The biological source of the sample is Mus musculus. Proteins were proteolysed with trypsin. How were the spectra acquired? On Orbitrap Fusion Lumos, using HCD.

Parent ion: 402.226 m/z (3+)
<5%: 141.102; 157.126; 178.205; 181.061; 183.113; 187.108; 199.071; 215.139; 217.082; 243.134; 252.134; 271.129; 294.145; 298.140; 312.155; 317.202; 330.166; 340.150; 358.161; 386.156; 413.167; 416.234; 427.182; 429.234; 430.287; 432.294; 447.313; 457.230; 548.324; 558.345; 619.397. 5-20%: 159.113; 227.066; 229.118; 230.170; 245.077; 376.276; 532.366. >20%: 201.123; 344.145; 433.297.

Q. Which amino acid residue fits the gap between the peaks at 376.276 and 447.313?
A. The step is 71.037; alanine (A) has residue mass 71.037 and matches it.

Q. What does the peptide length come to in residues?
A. The peptide is 9 residues long.

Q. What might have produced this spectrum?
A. DILDETAAK[TMT6plex] - 0.99

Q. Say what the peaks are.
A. 376.276: y1+, 447.313: y2+, 619.397: y4+, 229.118: b2+, 457.230: b4+, 430.287: y2-NH3+, 201.123: a2+, 429.234: a4+, 340.150: internal LDE-H2O, 358.161: internal LDE, 230.170: whole tag

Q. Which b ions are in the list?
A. b2 and b4.